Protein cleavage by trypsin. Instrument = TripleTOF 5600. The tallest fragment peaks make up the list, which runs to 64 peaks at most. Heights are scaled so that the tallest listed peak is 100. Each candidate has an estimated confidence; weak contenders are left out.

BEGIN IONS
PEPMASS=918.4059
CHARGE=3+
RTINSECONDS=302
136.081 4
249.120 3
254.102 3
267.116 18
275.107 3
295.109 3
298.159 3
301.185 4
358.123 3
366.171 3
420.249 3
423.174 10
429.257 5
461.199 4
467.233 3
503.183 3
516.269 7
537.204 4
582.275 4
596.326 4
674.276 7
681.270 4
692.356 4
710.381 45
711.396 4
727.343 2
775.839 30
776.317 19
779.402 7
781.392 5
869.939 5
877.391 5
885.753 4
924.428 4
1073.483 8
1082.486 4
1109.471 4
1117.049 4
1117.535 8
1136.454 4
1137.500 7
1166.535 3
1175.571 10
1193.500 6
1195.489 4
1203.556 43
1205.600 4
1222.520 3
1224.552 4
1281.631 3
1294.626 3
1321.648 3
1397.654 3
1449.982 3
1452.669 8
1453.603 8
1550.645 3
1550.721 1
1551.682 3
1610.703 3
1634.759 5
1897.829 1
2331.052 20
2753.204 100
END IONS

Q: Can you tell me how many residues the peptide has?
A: Length: 28 residues.

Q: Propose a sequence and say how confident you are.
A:
* MYQGGAGGERPVPPYGGSDS[+79.9663]PPSGAGPK - confident, 98%

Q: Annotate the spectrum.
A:
267.116 → a2
295.109 → b2
298.159 → y7-H2O++
301.185 → y3
423.174 → b3
516.269 → y6
537.204 → b5
710.381 → y8
775.839 → y16++
779.402 → y9-H3PO4
877.391 → y9
885.753 → parent-H3PO4+++
1073.483 → y22++
1117.049 → y25-H3PO4++
1136.454 → y12
1137.500 → y24++
1193.500 → y13
1203.556 → b12
1397.654 → b14
1452.669 → y16-H3PO4
1453.603 → y15
1550.645 → y16
2331.052 → y25
2753.204 → parent

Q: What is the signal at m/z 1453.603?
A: The identity of the m/z 1453.603 peak is y15: the last 15 residues (PYGGSDSPPSGAGPK), charge 1+.

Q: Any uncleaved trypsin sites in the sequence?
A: No missed cleavages.